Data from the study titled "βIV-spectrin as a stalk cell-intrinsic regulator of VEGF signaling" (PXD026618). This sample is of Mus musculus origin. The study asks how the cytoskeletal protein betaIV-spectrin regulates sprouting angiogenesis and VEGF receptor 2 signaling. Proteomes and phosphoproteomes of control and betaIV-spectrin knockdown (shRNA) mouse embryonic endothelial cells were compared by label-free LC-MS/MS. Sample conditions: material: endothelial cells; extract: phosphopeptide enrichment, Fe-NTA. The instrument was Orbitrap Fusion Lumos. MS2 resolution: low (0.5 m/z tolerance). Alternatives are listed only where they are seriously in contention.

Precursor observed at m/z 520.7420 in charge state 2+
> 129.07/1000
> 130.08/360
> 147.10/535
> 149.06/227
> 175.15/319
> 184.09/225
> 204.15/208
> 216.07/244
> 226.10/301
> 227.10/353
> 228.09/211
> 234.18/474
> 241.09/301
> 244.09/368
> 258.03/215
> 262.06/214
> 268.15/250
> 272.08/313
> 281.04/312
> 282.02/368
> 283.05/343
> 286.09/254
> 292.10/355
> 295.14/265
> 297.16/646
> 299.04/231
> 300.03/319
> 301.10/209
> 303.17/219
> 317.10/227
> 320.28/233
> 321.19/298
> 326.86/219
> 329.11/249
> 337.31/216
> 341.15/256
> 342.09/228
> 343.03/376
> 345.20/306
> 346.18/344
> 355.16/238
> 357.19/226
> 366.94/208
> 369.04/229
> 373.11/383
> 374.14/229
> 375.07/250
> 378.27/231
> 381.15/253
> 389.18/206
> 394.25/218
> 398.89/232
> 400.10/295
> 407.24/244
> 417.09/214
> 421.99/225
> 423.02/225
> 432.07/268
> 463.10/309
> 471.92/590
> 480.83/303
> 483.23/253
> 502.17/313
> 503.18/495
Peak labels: no ion series assigned
Proposed peptide: no peptide assigned